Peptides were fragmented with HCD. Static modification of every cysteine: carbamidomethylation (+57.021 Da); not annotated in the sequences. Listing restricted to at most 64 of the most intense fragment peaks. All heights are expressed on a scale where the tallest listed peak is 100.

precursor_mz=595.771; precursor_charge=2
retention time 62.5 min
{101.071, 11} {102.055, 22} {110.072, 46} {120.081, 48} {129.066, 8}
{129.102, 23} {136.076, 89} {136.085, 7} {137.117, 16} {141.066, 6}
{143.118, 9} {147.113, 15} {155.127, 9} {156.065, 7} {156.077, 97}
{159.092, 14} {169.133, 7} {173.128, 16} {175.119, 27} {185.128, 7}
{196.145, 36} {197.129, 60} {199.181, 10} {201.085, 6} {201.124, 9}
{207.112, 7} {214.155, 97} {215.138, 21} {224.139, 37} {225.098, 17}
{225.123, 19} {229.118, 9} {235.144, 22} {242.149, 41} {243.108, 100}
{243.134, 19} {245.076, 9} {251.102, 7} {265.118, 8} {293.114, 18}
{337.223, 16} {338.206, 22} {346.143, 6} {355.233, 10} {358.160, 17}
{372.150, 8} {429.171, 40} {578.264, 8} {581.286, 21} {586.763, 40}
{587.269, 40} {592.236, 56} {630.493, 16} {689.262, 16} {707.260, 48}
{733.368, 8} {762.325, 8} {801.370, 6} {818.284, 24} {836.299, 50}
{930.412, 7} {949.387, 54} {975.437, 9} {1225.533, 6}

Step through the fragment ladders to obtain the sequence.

For precursor m/z 595.771 and charge 2+: neutral mass 1189.527 Da.

y ions: C-terminus first, starting mass water plus a proton (19.018):
y1 156.077: +137.059 = H
y2 243.108: +87.031 = S
y3 372.150: +129.042 = E
y4 429.171: +57.021 = G
y5 592.236: +163.065 = Y
y6 707.260: +115.024 = D
y7 836.299: +129.039 = E
y8 949.387: +113.088 = L/I
The whole peptide (MH+) lies 241.15 above the last y ion, matching a mass that would fit L/I + Q

With a proton (1.007) as the starting point, the b ladder from the N-terminus reads:
b2 242.149: +241.142 = a mass that would fit L/I + Q
b3 355.233: +113.084 = L/I

The steps fix <gap 241.142>LEDYGESH, where a mass stands for residues that they leave open. L is written for L/I.

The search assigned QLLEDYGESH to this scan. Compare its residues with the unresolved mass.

QL accounts for the 241.142 gap (calc. 241.143).
Its calculated mass is 1189.525 Da, and the precursor gives 1189.527.

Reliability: 99%
Assigned peaks:
a1	101.071
imm(E)	102.055
imm(H)	110.072
imm(Y)	136.076
y1	156.077
a2	214.155
LE-28 internal	215.138
b2-18	224.139
y2-18	225.098
b2-17	225.123
b2	242.149
y2	243.108
LE internal	243.134
ED internal	245.076
b3-18	337.223
b3-17	338.206
b3	355.233
LED internal	358.160
y3	372.150
y4	429.171
b5-18	581.286
parent-18^2+	586.763
parent-18^2+ M+1	587.269
y5	592.236
y6	707.260
b7-18	801.370
y7-18	818.284
y7	836.299
b8-18	930.412
y8	949.387